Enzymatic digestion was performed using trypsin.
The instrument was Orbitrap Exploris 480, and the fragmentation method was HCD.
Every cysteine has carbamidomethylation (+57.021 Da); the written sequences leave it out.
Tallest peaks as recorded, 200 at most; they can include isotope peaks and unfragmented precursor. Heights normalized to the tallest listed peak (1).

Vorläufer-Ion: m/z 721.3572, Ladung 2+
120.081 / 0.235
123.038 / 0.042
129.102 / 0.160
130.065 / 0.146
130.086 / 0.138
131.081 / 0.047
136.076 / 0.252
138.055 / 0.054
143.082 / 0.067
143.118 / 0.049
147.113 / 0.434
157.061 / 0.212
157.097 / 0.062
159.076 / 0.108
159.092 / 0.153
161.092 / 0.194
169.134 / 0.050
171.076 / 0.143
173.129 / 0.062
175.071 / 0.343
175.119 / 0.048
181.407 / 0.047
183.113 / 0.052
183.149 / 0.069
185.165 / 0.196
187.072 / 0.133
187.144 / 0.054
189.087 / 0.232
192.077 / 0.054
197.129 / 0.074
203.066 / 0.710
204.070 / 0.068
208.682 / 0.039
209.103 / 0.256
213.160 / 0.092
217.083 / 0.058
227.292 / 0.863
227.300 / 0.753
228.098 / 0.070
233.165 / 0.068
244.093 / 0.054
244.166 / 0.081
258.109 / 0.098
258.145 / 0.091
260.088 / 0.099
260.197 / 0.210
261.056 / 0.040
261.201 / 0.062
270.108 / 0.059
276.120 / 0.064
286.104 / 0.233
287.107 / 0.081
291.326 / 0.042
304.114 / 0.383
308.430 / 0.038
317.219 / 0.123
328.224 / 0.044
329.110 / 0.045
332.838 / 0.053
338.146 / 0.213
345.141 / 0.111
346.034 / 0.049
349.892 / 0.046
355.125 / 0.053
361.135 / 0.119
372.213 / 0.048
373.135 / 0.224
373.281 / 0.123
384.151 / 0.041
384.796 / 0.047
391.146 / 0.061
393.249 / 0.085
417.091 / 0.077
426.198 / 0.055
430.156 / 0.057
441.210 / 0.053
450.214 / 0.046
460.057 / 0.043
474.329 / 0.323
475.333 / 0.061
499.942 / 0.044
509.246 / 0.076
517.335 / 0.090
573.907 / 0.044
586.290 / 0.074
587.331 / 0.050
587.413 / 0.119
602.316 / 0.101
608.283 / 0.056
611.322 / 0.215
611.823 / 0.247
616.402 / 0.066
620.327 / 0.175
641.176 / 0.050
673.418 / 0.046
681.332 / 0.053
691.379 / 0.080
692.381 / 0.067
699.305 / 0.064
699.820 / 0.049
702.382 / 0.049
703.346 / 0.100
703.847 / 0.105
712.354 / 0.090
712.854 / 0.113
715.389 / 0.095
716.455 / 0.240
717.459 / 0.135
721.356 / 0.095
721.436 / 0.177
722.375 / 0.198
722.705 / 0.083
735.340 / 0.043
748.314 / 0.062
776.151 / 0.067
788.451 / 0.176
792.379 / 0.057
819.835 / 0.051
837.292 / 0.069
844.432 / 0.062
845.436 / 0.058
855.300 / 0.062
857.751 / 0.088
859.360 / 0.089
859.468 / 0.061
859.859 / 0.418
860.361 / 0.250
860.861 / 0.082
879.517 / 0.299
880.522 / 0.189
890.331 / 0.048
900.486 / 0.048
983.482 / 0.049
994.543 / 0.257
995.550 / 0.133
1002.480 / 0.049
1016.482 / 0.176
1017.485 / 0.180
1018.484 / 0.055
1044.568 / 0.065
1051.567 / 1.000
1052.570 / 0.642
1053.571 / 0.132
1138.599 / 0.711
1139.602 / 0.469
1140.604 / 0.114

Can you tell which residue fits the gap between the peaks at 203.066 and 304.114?
For a gap of 101.048, the match is threonine (T), with residue mass 101.048.

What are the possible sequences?
* SDTSGDYEITLLK, 0.99

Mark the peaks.
y1 at 147.113, y2 at 260.197, y3 at 373.281, y4 at 474.329, y5 at 587.413, y6 at 716.455, y7 at 879.517, y8 at 994.543, y9 at 1051.567, y10 at 1138.599, y11²⁺ at 620.327, b2 at 203.066, b3 at 304.114, b4 at 391.146, b8 at 855.300, y1-H2O at 129.102, y1-NH3 at 130.086, y11-H2O²⁺ at 611.322, b3-H2O at 286.104, b4-H2O at 373.135, b5-H2O at 430.156, b8-H2O at 837.292, a2 at 175.071, a3 at 276.120, prec-H2O²⁺ at 712.354, prec²⁺ at 721.356, internal-TS-CO at 161.092, internal-TS-H2O at 171.076, internal-TS at 189.087, internal-DT at 217.083, internal-SGD at 260.088, internal-ITL at 328.224, internal-DTSG at 361.135, Y immonium at 136.076, b2 13C at 204.070, y2 13C at 261.201, b3-H2O 13C at 287.107, y4 13C at 475.333, y11-H2O²⁺ 13C at 611.823, prec-H2O²⁺ 13C at 712.854, y6 13C at 717.459, y7 13C at 880.522, y8 13C at 995.550, y9 13C at 1052.570, y9 13C2 at 1053.571, y10 13C at 1139.602, y10 13C2 at 1140.604